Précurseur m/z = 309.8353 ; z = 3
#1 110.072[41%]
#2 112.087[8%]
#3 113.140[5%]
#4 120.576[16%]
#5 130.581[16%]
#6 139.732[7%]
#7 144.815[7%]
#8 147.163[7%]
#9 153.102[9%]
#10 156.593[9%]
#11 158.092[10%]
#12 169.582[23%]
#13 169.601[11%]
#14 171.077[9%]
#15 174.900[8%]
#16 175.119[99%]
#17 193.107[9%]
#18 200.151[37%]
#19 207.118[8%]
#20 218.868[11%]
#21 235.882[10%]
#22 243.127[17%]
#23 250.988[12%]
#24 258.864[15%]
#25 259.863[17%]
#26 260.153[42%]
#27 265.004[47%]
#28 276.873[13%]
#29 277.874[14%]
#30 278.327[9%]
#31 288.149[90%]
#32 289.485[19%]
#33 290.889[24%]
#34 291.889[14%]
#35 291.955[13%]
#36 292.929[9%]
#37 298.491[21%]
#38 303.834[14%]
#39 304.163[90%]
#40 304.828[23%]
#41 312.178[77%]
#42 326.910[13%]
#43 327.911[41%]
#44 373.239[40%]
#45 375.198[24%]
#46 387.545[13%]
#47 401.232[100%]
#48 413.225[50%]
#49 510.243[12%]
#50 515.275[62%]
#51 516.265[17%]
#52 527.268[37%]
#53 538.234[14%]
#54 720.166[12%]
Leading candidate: RMLNTHR
Match probability: 0.95
Chemical formula: C37H66N16O10S
Mass error: -3.0 ppm
Matched intensity: 57%
From protein: Synaptotagmin-17 (SYT17, Q9BSW7)
Residues: 442-448
Neutral mass: 926.484 Da
Stretches of unproven order: R1-M2
Peak identities: immonium H 110.072 | immonium R-NH3 112.087 | y(2)++ 156.593 | y(1)-NH3+ 158.092 | y(1)+ 175.119 | y(3)++ 207.118 | a(2)+ 260.153 | b(2)+ 288.149 | p-H2O+++ 303.834 | p-NH3+++ 304.163 | y(2)+ 312.178 | a(3)+ 373.239 | b(3)+ 401.232 | y(3)+ 413.225 | y(4)-NH3+ 510.243 | b(4)+ 515.275 | y(4)+ 527.268

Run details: The sample derives from Homo sapiens. Peptides were generated by digestion with trypsin. Fragmentation method: HCD.